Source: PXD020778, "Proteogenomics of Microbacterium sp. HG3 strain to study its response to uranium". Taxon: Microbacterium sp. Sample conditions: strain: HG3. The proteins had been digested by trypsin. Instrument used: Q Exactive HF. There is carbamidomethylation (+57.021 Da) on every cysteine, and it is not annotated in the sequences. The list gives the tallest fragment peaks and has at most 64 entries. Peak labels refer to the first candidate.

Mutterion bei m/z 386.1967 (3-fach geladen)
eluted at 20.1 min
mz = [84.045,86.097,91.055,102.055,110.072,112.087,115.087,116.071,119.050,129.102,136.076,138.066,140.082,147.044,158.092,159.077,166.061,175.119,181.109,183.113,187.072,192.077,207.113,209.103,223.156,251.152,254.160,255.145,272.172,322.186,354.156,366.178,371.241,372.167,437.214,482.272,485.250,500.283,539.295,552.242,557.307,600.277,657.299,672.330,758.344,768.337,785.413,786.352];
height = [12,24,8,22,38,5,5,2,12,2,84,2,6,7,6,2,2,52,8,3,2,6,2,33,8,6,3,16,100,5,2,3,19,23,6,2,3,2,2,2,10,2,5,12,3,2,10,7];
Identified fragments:
m/z 84.045: imm E-H2O
m/z 86.097: imm L/I
m/z 102.055: imm E
m/z 110.072: imm H
m/z 112.087: imm R-NH3
m/z 136.076: imm Y
m/z 158.092: y1-NH3
m/z 159.077: internal GE-CO
m/z 175.119: y1
m/z 181.109: internal AH-CO
m/z 187.072: internal GE
m/z 207.113: a2
m/z 209.103: internal AH
m/z 223.156: internal HI-CO
m/z 251.152: internal HI
m/z 254.160: y2-H2O
m/z 255.145: y2-NH3
m/z 272.172: y2
m/z 322.186: internal AHI
m/z 354.156: b3-H2O
m/z 366.178: internal HID
m/z 371.241: y3
m/z 372.167: b3
m/z 437.214: internal AHID
m/z 482.272: y4-H2O
m/z 485.250: b4
m/z 500.283: y4
m/z 539.295: y5-H2O
m/z 557.307: y5
m/z 600.277: b5
m/z 657.299: b6
m/z 672.330: y6
m/z 768.337: b7-H2O
m/z 785.413: y7
Matches:
  YAHIDGEVPR	99%
Formula: C51H77N15O16
Intensity explained: 89%
Bond coverage: 7 of 9
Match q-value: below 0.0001
Residues whose order the peaks leave open: Y1-H3